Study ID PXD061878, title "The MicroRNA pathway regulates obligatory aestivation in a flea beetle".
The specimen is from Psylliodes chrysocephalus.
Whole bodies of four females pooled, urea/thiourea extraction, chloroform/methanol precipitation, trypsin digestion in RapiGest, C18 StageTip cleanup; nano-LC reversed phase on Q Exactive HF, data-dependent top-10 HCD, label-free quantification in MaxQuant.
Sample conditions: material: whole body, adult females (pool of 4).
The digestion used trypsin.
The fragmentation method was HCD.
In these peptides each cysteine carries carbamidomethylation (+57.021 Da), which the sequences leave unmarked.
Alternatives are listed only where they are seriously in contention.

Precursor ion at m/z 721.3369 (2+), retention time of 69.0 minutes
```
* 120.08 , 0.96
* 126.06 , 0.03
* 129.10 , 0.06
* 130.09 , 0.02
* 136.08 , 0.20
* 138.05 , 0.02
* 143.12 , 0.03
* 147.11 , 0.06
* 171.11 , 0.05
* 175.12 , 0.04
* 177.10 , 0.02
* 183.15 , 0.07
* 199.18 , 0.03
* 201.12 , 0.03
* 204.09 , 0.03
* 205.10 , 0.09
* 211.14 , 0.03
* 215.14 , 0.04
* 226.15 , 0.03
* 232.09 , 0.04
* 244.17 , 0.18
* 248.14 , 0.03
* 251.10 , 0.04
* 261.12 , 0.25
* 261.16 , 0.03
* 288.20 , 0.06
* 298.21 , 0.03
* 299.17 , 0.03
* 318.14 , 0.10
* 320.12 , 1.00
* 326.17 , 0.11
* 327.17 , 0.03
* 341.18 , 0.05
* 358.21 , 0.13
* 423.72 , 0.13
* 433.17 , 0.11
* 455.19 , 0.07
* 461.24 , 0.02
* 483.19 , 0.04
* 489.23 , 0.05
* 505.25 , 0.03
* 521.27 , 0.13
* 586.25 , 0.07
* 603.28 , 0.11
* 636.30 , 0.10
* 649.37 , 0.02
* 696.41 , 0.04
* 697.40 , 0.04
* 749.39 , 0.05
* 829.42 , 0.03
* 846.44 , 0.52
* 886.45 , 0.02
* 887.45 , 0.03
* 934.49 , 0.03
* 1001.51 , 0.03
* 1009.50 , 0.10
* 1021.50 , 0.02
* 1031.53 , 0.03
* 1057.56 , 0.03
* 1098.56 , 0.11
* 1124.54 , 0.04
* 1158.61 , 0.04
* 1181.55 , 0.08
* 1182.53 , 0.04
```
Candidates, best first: {"[Acetyl]-AFGDYPIDYNPK": "confident"}
Modifications: acetylation on the N-terminus; Error: +2.1 ppm; Explained intensity: 79%; Backbone bonds with an ion: 10 of 11; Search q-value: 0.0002; Precursor neutral mass: 1440.659 Da
Assigned peaks:
```
* 120.08 , 0.96 <Imm-F>
* 126.06 , 0.03 <?>
* 129.10 , 0.06 <y(1)-H2O>
* 130.09 , 0.02 <y(1)-NH3>
* 136.08 , 0.20 <Imm-Y>
* 138.05 , 0.02 <?>
* 143.12 , 0.03 <?>
* 147.11 , 0.06 <y(1)>
* 171.11 , 0.05 <?>
* 175.12 , 0.04 <?>
* 177.10 , 0.02 <internal-FG-CO>
* 183.15 , 0.07 <internal-PI-CO>
* 199.18 , 0.03 <?>
* 201.12 , 0.03 <?>
* 204.09 , 0.03 <?>
* 205.10 , 0.09 <internal-FG>
* 211.14 , 0.03 <internal-PI>
* 215.14 , 0.04 <?>
* 226.15 , 0.03 <y(2)-H2O>
* 232.09 , 0.04 <?>
* 244.17 , 0.18 <y(2)>
* 248.14 , 0.03 <?>
* 251.10 , 0.04 <?>
* 261.12 , 0.25 <b(2)>
* 261.16 , 0.03 <?>
* 288.20 , 0.06 <?>
* 298.21 , 0.03 <?>
* 299.17 , 0.03 <?>
* 318.14 , 0.10 <b(3)>
* 320.12 , 1.00 <internal-FGD>
* 326.17 , 0.11 <internal-PID>
* 327.17 , 0.03 <?>
* 341.18 , 0.05 <y(3)-NH3>
* 358.21 , 0.13 <y(3)>
* 423.72 , 0.13 <y(7)++>
* 433.17 , 0.11 <b(4)>
* 455.19 , 0.07 <?>
* 461.24 , 0.02 <?>
* 483.19 , 0.04 <internal-FGDY>
* 489.23 , 0.05 <internal-DYPI>
* 505.25 , 0.03 <y(8)++>
* 521.27 , 0.13 <y(4)>
* 586.25 , 0.07 <?>
* 603.28 , 0.11 <internal-PIDYN>
* 636.30 , 0.10 <y(5)>
* 649.37 , 0.02 <?>
* 696.41 , 0.04 <?>
* 697.40 , 0.04 <?>
* 749.39 , 0.05 <y(6)>
* 829.42 , 0.03 <?>
* 846.44 , 0.52 <y(7)>
* 886.45 , 0.02 <?>
* 887.45 , 0.03 <?>
* 934.49 , 0.03 <?>
* 1001.51 , 0.03 <?>
* 1009.50 , 0.10 <y(8)>
* 1021.50 , 0.02 <?>
* 1031.53 , 0.03 <?>
* 1057.56 , 0.03 <?>
* 1098.56 , 0.11 <?>
* 1124.54 , 0.04 <?>
* 1158.61 , 0.04 <?>
* 1181.55 , 0.08 <y(10)>
* 1182.53 , 0.04 <?>
```